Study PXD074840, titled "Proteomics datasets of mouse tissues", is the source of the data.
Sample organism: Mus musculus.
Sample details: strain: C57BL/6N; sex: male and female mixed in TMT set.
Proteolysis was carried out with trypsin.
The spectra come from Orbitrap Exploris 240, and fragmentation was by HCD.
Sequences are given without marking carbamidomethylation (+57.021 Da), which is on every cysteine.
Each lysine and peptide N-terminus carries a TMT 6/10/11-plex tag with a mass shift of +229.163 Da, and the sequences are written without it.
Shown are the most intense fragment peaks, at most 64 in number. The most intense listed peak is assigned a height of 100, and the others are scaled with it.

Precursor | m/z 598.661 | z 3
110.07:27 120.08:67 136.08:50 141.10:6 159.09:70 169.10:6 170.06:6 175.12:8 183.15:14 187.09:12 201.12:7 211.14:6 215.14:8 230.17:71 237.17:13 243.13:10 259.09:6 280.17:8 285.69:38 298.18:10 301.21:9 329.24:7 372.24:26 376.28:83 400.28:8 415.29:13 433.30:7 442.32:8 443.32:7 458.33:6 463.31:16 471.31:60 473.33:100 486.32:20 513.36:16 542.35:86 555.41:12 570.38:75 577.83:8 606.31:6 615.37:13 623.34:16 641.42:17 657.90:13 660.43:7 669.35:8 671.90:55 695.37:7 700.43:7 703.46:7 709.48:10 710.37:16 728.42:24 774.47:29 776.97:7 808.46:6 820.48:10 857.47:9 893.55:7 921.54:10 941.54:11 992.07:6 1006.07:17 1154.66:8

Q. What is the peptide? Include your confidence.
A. VALFGGFYSCSK - very strong, 99%

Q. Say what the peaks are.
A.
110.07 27 ?
120.08 67 Imm-F
136.08 50 Imm-Y
141.10 6 ?
159.09 70 ?
169.10 6 ?
170.06 6 ?
175.12 8 ?
183.15 14 ?
187.09 12 ?
201.12 7 ?
211.14 6 ?
215.14 8 ?
230.17 71 tag ion
237.17 13 ?
243.13 10 ?
259.09 6 ?
280.17 8 ?
285.69 38 ?
298.18 10 ?
301.21 9 ?
329.24 7 b_1
372.24 26 ?
376.28 83 y_1
400.28 8 b_2
415.29 13 ?
433.30 7 ?
442.32 8 ?
443.32 7 ?
458.33 6 ?
463.31 16 y_2
471.31 60 ?
473.33 100 ?
486.32 20 ?
513.36 16 b_3
542.35 86 ?
555.41 12 ?
570.38 75 ?
577.83 8 ?
606.31 6 y_3-NH3
615.37 13 ?
623.34 16 y_3
641.42 17 ?
657.90 13 ?
660.43 7 b_4
669.35 8 ?
671.90 55 ?
695.37 7 ?
700.43 7 ?
703.46 7 ?
709.48 10 ?
710.37 16 y_4
728.42 24 ?
774.47 29 b_6
776.97 7 ?
808.46 6 ?
820.48 10 ?
857.47 9 ?
893.55 7 a_7
921.54 10 b_7
941.54 11 ?
992.07 6 ?
1006.07 17 ?
1154.66 8 ?
Likely co-fragmented peptide: AAVAWEAGKPLSIEEIEVAPPK/5 at m/z 599.35, with 372.24 = b_2 | 471.31 = b_3 | 473.33 = y_2 | 542.35 = b_4 | 570.38 = y_3 | 641.42 = y_4 | 728.42 = b_5 | 857.47 = b_6